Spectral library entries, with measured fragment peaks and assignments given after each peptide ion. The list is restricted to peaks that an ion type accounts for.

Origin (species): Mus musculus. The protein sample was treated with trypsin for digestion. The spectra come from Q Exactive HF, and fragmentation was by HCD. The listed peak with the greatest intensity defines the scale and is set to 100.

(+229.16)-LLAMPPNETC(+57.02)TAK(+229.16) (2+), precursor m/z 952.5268
mass=230.1704, height=100 <cleaved tag>
mass=315.2593, height=13 <a_1>
mass=343.2542, height=44 <b_1>
mass=376.2761, height=34 <y_1>
mass=428.3436, height=7 <a_2>
mass=438.1974, height=8 <internal-PPNE>
mass=456.3394, height=28 <b_2>
mass=527.3759, height=84 <b_3>
mass=548.3606, height=6 <y_3>
mass=658.4185, height=8 <b_4>
mass=1246.6268, height=8 <y_9>
Confidence: 0.98

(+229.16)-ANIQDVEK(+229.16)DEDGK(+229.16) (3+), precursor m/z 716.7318
mass=230.1703, height=100 <cleaved tag>
mass=273.2124, height=9 <a_1>
mass=301.2070, height=19 <b_1>
mass=376.2755, height=10 <y_1>
mass=387.2542, height=5 <a_2>
mass=415.2494, height=24 <b_2>
mass=433.2968, height=40 <y_2>
mass=500.3391, height=12 <a_3>
mass=528.3341, height=8 <b_3>
mass=548.3246, height=4 <y_3>
mass=656.3923, height=4 <b_4>
mass=659.3553, height=3 <y_4-18>
mass=677.3662, height=10 <y_4>
mass=689.3860, height=4 <y_8(2+)>
mass=736.4106, height=2 <b_9(2+)>
mass=736.9130, height=3 <b_9(2+) 13C>
mass=771.4188, height=22 <b_5>
mass=792.3941, height=14 <y_5>
mass=999.5329, height=5 <b_7>
Confidence: 0.99